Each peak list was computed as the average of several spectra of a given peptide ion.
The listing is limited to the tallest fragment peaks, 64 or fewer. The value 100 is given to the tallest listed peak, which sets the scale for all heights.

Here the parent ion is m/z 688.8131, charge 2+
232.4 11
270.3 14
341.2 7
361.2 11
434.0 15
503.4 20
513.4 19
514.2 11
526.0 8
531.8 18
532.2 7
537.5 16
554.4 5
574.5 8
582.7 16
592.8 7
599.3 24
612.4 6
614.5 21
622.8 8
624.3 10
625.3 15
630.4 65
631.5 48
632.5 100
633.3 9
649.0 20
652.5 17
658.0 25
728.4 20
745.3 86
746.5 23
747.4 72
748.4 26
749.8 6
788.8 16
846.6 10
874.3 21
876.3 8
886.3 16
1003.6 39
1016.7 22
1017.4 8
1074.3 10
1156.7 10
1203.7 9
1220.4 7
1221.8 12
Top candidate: RGFPGDDEEAQR
Match confidence: 0.99
Formula: C56H85N19O22
Cleavages seen: 7 of 11
Explained peaks: 361.2 b3 | 503.4 y4 | 582.7 y10 2+ | 612.4 b6-H2O | 630.4 b6 | 632.5 y5 | 728.4 b7-NH3 | 745.3 b7 | 747.4 y6 | 748.4 y6 M+1 | 874.3 b8 | 1003.6 b9 | 1016.7 y9 | 1220.4 y11

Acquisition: Sample: Escherichia coli. Fragmentation was carried out by CID. Fragment masses are of low resolution, good to about 0.5 m/z.